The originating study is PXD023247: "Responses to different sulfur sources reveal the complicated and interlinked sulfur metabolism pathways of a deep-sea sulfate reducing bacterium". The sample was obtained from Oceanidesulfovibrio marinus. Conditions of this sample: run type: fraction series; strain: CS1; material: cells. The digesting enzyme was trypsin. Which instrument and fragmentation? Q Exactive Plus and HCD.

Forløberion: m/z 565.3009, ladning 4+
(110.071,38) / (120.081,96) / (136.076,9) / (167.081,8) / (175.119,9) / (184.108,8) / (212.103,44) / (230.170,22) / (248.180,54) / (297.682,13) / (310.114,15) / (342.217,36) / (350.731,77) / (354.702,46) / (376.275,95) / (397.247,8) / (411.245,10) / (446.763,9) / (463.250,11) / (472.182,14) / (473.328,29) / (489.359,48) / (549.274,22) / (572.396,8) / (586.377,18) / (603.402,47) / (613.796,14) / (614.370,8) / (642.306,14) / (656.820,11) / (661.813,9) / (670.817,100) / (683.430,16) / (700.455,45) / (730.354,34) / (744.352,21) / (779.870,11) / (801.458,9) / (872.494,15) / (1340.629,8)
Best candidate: [+229.1629]-DGHVTSVGDEGGFAPNLK[+229.1629]
Confidence: 0.99
Modified residues: a TMT 6/10/11-plex tag on the N-terminus and a TMT 6/10/11-plex tag on K18 | Molecular formula: C93[13C]8H158N24[15N]2O32 | Theoretical neutral mass: 2257.1745 Da | Error: +0.0 ppm | Explained intensity: 72% | Bonds covered: 10 of 17 | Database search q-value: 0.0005 | Protein's organism: Oceanidesulfovibrio marinus | Observed mass: 2257.174 Da | Order not fixed by the main ion series: D1-V7, G8-D9
Peaks accounted for: immonium H 110.071; immonium F 120.081; int. PN-CO 184.108; int. PN 212.103; tag ion 230.170; y4-NH3++ 342.217; y4++ 350.731; y1 376.275; b7++ 463.250; y2 489.359; b9++ 549.274; y3-NH3 586.377; y3 603.402; b10++ 613.796; b11++ 642.306; b12-H2O++ 661.813; b12++ 670.817; y4-NH3 683.430; y4 700.455; b13++ 744.352; b14++ 779.870; b12 1340.629